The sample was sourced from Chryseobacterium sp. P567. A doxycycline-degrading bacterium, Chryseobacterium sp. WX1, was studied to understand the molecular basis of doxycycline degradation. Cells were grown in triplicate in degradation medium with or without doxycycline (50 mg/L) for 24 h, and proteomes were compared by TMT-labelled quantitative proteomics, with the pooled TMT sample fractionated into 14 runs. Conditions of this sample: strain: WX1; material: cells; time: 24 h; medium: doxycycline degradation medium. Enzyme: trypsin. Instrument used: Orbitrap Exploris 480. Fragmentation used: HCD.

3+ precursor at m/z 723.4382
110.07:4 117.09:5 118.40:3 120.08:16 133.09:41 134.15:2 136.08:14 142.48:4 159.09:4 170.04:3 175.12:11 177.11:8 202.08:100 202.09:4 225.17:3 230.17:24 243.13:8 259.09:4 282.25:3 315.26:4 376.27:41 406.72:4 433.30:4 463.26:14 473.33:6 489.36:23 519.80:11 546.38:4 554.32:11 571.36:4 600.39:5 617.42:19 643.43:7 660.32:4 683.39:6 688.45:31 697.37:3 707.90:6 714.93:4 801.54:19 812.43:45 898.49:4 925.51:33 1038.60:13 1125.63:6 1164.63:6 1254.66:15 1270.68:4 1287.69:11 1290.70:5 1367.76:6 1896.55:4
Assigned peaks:
b6	812.43
y1	376.27
b7	925.51
y4	688.45
intact tag	230.17
y2	489.36
y3	617.42
y5	801.54
b10	1254.66
b8	1038.60
int(EL)	243.13
b5	683.39
b11	1367.76
b9	1125.63
y3-NH3	600.39
Proposed peptide: [TMT6plex]-PIDGAELLSEIIAQIK[TMT6plex], probability 99%
Theoretical neutral mass: 2167.2870 Da | Share of listed intensity explained: 46% | Bond coverage: 11 of 15 | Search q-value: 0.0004 | Observed mass: 2167.293 Da | Residues the ladder does not order: P1-A5